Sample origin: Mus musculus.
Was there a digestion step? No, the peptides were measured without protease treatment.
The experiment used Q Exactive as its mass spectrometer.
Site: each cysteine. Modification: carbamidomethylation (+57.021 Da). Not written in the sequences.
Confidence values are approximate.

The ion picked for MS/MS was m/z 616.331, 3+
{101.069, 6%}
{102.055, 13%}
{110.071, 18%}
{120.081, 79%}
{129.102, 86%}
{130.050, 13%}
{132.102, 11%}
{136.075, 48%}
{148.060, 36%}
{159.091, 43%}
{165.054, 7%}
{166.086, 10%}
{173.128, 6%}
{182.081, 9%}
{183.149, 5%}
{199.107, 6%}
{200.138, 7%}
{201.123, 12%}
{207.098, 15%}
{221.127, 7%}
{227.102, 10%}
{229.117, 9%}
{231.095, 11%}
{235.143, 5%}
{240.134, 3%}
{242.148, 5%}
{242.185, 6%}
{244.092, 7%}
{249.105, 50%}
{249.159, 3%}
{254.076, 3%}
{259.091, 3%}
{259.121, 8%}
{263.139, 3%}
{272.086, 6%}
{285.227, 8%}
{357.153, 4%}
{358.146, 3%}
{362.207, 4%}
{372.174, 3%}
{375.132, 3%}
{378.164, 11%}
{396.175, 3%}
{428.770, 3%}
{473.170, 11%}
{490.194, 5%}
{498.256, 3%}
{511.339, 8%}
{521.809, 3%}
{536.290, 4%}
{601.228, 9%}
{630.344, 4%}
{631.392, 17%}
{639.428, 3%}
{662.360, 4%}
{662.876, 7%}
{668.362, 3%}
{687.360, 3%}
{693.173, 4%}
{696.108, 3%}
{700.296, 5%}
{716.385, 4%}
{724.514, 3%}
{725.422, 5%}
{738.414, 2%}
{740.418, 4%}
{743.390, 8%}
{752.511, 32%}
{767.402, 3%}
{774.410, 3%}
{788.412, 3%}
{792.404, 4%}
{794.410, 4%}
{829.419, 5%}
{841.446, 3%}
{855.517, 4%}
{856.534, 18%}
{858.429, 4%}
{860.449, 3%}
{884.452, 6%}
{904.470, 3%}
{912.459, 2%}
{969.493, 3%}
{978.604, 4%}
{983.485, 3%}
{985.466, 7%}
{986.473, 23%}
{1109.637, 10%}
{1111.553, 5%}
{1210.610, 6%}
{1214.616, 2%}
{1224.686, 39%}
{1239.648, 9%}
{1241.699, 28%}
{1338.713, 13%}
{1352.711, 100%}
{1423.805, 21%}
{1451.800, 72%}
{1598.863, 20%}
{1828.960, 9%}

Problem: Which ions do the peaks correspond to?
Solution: y1 = 148.060 | y2 = 249.105 | y3 = 396.175 | b2 = 242.185 | b6 = 639.428 | b7 = 752.511 | b9 = 978.604 | b10 = 1109.637 | b13 = 1451.800 | b14 = 1598.863 | y1-18 = 130.050 | y2-18 = 231.095 | y3-18 = 378.164 | b12-17^2+ = 668.362 | a7 = 724.514 | a13 = 1423.805 | int(PE-28) = 199.107 | int(PE) = 227.102 | int(DQ) = 244.092 | int(MDQ) = 375.132 | int(PEMD) = 473.170 | int(PEMDQ) = 601.228 | int(PEMDQV) = 700.296 | E immonium = 102.055 | F immonium = 120.081

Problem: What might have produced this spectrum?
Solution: LKGARLIPEMDQVFTE (confidence 98%)

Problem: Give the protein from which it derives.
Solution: Hypoxia up-regulated protein 1 (Hyou1, Q9JKR6), residues 836 to 851.

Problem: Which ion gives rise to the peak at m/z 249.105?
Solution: The peak at m/z 249.105 belongs to y2, i.e. the last 2 residues (TE), charge 1+.

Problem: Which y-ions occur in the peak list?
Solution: y1, y2 and y3.